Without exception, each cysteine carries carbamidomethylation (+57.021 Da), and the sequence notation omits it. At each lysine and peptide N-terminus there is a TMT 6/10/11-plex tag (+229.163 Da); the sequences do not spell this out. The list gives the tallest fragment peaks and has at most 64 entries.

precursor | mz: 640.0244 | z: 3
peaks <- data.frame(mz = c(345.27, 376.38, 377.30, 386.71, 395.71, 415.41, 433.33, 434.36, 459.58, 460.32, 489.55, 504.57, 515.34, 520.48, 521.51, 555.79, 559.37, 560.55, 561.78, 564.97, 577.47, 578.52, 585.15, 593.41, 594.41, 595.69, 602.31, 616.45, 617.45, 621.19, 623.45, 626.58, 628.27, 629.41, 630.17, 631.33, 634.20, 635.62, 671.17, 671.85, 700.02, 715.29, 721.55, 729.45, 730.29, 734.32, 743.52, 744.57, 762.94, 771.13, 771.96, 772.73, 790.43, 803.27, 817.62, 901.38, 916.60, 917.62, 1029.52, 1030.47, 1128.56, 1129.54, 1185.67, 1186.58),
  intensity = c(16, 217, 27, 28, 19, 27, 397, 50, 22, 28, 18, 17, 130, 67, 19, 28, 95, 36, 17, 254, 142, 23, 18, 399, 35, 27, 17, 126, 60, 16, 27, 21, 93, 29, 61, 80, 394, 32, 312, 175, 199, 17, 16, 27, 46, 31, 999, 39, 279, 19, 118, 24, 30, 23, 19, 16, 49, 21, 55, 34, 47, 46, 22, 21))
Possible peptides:
- TDN(+0.98)GNALLVGVGGSGK, 55%
- TDNGN(+0.98)ALLVGVGGSGK, 30%
Observed mass: 1917.051 Da
Identified fragments (top candidate):
ion	m/z
y1	376.38
y1 13C	377.30
y2-H2O	415.41
y2	433.33
y2 13C	434.36
b8++	515.34
y3	520.48
y3 13C	521.51
y4-H2O	559.37
y4-H2O 13C	560.55
b9++	564.97
y4	577.47
y4 13C	578.52
b10++	593.41
y5-H2O	616.45
b12++	671.85
b13++	700.02
b14++	743.52
b15-H2O++	762.94
b15++	771.96
y7	790.43
b7	916.60
b7 13C	917.62
b8	1029.52
b8 13C	1030.47
b9	1128.56
b10	1185.67

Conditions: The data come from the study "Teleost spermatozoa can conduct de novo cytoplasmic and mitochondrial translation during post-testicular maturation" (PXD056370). The sample was prepared from Sparus aurata. Proteins were digested with trypsin. Note that fragmentation was by CID. Fragment m/z values are accurate only to about 0.5.